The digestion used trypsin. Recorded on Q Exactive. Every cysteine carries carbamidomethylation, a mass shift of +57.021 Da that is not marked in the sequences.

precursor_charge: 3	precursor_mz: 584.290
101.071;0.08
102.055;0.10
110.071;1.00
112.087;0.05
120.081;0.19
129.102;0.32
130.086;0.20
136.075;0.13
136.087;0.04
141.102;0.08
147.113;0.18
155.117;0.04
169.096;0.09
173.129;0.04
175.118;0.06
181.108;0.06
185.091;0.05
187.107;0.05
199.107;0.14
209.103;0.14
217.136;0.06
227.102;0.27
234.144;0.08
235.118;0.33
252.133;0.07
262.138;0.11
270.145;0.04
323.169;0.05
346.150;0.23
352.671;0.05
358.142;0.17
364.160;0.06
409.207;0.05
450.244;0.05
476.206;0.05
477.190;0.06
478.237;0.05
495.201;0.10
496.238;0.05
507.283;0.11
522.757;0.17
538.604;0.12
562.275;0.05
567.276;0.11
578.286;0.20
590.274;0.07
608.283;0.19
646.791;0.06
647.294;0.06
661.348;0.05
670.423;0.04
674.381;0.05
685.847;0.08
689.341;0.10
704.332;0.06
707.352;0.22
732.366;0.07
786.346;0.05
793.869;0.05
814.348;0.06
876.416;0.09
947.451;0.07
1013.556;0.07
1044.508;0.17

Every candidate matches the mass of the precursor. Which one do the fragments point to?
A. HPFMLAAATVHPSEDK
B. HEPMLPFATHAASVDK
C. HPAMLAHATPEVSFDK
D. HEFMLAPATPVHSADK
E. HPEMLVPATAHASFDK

(E)
In terms of matched b and y ions, the counts are 3 for A, 6 for B, 5 for C, 2 for D and 16 for E.

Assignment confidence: high
Marked peaks: imm E 102.055, imm H 110.071, imm F 120.081, y1-H2O 129.102, y1-NH3 130.086, internal PA-CO 141.102, y1 147.113, internal PA 169.096, internal AH-CO 181.108, internal PE-CO 199.107, internal AH 209.103, internal PE 227.102, b2 235.118, internal PAT-H2O 252.133, y2 262.138, internal PAT 270.145, b3-H2O 346.150, y6++ 352.671, internal PEM 358.142, b3 364.160, y3 409.207, b4-H2O 477.190, internal PATAH 478.237, b4 495.201, y4 496.238, y10++ 522.757, y15+++ 538.604, y5 567.276, precursor-H2O+++ 578.286, b5-H2O 590.274, b5 608.283, b6-H2O 689.341, y6 704.332, b6 707.352, b15-H2O++ 793.869, y8 876.416, y9 947.451, y10 1044.508